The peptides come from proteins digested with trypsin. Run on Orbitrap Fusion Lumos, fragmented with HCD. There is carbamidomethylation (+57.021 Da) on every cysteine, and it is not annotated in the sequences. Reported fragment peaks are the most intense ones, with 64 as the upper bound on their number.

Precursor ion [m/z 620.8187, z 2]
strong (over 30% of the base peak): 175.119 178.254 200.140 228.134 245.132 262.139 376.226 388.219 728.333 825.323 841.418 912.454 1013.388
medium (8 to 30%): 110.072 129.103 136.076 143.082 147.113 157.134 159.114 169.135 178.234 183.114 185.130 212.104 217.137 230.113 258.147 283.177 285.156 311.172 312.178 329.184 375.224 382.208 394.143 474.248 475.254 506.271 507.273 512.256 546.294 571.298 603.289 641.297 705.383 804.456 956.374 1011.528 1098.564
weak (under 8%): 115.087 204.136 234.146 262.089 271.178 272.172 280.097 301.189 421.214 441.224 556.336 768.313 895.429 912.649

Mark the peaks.
110.072 = imm H; 115.087 = a2; 143.082 = b2; 157.134 = internal AL-CO; 175.119 = y1; 185.130 = internal AL; 212.104 = b3-H2O; 230.113 = b3; 258.147 = internal ASV; 301.189 = a4; 311.172 = b4-H2O; 312.178 = y2; 329.184 = b4; 382.208 = b5-H2O; 421.214 = y7^2; 441.224 = y3; 506.271 = y9^2; 512.256 = y4; 641.297 = y5; 728.333 = y6; 841.418 = y7; 895.429 = y8-NH3; 912.454 = y8; 1011.528 = y9; 1098.564 = y10

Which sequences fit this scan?
AASVALSEAEHR
Est. probability: 99%

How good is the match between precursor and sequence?
The deviation from the calculated m/z of 620.8177 is +1.7 ppm.

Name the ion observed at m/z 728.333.
That peak, m/z 728.333, is y6: the last 6 residues (SEAEHR), charge 1+.

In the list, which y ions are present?
y1, y2, y3, y4, y5, y6, y7, y8, y9 and y10.

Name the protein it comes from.
DNA topoisomerase I (Moth_0675, Q2RKN9), residues 382 to 393.